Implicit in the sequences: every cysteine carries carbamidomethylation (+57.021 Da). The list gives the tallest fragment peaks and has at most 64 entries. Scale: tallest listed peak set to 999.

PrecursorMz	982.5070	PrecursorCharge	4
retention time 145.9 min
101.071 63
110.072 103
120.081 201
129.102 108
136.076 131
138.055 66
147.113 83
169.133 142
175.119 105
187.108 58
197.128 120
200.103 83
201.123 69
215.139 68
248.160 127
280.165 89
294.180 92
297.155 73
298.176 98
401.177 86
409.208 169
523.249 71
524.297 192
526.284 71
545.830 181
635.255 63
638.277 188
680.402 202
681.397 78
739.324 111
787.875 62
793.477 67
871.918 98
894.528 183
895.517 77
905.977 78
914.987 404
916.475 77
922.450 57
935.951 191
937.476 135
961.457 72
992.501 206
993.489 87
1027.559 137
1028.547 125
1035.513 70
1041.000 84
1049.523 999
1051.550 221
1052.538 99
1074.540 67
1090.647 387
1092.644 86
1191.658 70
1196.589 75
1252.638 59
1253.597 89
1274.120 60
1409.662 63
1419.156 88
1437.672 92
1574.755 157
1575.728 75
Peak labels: 147.113 [y1 +K] | 248.160 [y2 +T] | 680.402 [y6] | 793.477 [y7 +L] | 894.528 [y8 +T] | 1090.647 [y10 +PV] | 545.830 [y10(2+)] | 914.987 [y17(2+)] | 1028.547 [y19(2+) +LN] | 401.177 [b3 +RED] | 1574.755 [b13] | 787.875 [b13(2+)] | 871.918 [b15(2+) +PA] | 935.951 [b16(2+) +Q] | 992.501 [b17(2+) +L] | 1049.523 [b18(2+) +N] | 1253.597 [b22(2+)] | 129.102 [y1-18] | 905.977 [y17-18(2+)] | 1041.000 [b18-17(2+)] | 1409.662 [b25-18(2+)] | 169.133 [int(PV-28)] | 197.128 [int(PV)] | 200.103 [int(AQ)] | 201.123 [int(VT)] | 215.139 [int(IT)] | 280.165 [int(TPV-18)] | 294.180 [int(PPV)] | 297.155 [int(PAQ)] | 298.176 [int(TPV)] | 409.208 [int(PPVD)] | 523.249 [int(PPVDN)] | 638.277 [int(PPVDND)] | 101.071 [imm. Q] | 110.072 [imm. H] | 120.081 [imm. F] | 136.076 [imm. Y]
Ranking:
  REDYFGITNLVEHPAQLNPPVDNDTPVTLGVYLTK at M+1	probable, 90%
Modifications: none
Molecular formula: C177H273N45O56
Monoisotopic mass: 3924.9898 Da
Intensity explained: 70%
Protein match: U4/U6 small nuclear ribonucleoprotein Prp3 (PRPF3, O43395)
Taxon: Homo sapiens
Order not fixed by the main ion series: R1-D3, Y4-H13, P14-A15, P19-D22, N23-T25, P26-V27, G30-L33

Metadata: The sample was taken from Homo sapiens. The sample: strain: primary erythroid progenitor (CFU-E) cells; material: whole cell lysate; clinical group: healthy donor; treatment: unstimulated, growth factor deprived; method: label-free LC-MS/MS, Q Exactive. Proteolytic enzyme: trypsin. Ion dissociation was performed by HCD.